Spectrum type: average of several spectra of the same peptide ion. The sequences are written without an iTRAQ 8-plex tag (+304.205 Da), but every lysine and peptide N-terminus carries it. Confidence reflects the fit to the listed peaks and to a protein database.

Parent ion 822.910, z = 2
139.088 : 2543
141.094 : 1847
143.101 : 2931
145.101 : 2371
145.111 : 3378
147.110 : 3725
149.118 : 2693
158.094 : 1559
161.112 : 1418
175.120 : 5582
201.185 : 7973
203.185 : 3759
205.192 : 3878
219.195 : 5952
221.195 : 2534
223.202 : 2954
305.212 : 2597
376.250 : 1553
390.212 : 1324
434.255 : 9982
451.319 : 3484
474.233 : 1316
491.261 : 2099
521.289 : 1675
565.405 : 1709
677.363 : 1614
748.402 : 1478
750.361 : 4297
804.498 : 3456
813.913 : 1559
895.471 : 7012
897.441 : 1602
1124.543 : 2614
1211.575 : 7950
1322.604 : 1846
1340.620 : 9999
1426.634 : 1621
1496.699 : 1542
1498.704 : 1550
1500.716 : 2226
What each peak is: y1 175.120, y4 390.212, y5 491.261, y7 677.363, y8 748.402, y9 895.471, y12 1124.543, y13 1211.575, b1 434.255, b2 521.289, b5 750.361, b6 897.441, y1-NH3 158.094, y5-NH3 474.233, precursor-H2O++ 813.913, cleaved tag 305.212
Top hit: ESGGDFASVTGGTR [99%]
Chemical formula: C61[13C]7H109N20[15N]O26; Explained intensity: 41%; Taxon: Escherichia coli; Order not shown by the fragments: G3-D5, S8-V9, G11-T13

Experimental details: organism=Escherichia coli. How were the ions fragmented? By HCD.